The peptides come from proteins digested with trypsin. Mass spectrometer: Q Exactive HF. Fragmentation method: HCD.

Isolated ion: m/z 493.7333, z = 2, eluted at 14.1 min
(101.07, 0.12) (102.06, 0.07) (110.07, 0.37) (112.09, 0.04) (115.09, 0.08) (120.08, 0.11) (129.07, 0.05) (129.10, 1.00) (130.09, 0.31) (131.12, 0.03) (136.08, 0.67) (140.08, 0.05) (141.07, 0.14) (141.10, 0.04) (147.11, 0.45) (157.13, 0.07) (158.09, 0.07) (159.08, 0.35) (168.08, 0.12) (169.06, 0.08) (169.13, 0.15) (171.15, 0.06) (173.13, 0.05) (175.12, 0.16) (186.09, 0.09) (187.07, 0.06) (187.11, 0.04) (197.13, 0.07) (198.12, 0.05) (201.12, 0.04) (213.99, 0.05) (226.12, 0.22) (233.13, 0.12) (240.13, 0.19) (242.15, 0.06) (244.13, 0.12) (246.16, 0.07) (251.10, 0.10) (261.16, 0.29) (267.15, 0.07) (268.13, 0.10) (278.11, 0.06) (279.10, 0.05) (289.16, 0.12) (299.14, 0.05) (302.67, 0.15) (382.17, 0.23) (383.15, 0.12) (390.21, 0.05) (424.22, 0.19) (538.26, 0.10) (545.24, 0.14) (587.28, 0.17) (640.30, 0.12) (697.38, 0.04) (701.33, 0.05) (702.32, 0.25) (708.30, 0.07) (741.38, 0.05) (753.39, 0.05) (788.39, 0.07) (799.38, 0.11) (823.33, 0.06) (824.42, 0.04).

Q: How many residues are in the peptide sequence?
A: Its length is 8 residues.

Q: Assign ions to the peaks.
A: 147.11 [y1], 261.16 [y2], 424.22 [y3], 587.28 [y4], 186.09 [b2], 129.10 [y1-H2O], 130.09 [y1-NH3], 244.13 [y2-NH3], 168.08 [b2-H2O], 169.06 [b2-NH3], 267.15 [b3-H2O], 268.13 [b3-NH3], 382.17 [b4-H2O], 383.15 [b4-NH3], 545.24 [b5-H2O], 708.30 [b6-H2O], 823.33 [b7-NH3], 101.07 [a1], 158.09 [a2], 251.10 [int DY-CO], 278.11 [int YN], 279.10 [int DY], 136.08 [Imm-Y]

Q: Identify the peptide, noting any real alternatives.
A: QGVDYYNK - high, 99%